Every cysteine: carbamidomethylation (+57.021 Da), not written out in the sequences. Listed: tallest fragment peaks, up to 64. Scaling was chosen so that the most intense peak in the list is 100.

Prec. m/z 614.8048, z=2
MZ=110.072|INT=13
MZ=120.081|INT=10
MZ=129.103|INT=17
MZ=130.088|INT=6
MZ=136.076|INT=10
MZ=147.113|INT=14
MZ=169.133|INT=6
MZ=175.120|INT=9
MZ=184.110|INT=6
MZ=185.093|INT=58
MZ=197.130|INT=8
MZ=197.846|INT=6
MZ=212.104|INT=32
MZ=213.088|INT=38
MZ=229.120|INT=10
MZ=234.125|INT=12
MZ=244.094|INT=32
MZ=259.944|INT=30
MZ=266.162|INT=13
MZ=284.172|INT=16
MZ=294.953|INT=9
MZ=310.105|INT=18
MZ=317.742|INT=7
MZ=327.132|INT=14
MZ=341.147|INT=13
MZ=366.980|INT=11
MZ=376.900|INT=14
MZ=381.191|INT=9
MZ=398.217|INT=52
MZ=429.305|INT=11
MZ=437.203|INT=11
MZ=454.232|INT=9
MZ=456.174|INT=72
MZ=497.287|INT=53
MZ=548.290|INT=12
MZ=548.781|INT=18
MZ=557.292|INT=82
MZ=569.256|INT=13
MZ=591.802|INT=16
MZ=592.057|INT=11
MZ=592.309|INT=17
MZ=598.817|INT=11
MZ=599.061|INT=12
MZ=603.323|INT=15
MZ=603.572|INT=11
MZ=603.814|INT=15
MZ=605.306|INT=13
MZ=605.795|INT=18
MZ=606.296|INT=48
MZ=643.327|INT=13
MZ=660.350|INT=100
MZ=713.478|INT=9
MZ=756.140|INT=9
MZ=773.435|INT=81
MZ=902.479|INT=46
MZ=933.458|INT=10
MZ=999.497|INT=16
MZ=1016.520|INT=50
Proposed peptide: DPNELYVNHK (99%)
Modifications: none
Chemical formula: C54H81N15O18
Bond coverage: 9 of 9
Source protein: DNA-directed RNA polymerases I and III subunit RPAC1 (POLR1C, O15160)
Protein positions: 158-167
Neutral mass: 1227.595 Da
Order not fixed by the main ion series: none
Fragment annotation: [(147.11, "y1"), (284.17, "y2"), (398.22, "y3"), (497.29, "y4"), (660.35, "y5"), (773.44, "y6"), (902.48, "y7"), (1016.52, "y8"), (557.29, "y9²⁺"), (213.09, "b2"), (327.13, "b3"), (456.17, "b4"), (569.26, "b5"), (129.10, "y1-H2O"), (130.09, "y1-NH3"), (266.16, "y2-H2O"), (381.19, "y3-NH3"), (643.33, "y5-NH3"), (999.50, "y8-NH3"), (548.29, "y9-H2O²⁺"), (548.78, "y9-NH3²⁺"), (310.11, "b3-NH3"), (185.09, "a2"), (605.80, "p-H2O²⁺"), (606.30, "p-NH3²⁺"), (184.11, "int PN-CO"), (212.10, "int PN"), (244.09, "int NE"), (341.15, "int PNE"), (454.23, "int PNEL"), (110.07, "immonium H"), (136.08, "immonium Y")]

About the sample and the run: The sample was taken from Homo sapiens. For these spectra the fragmentation method was HCD.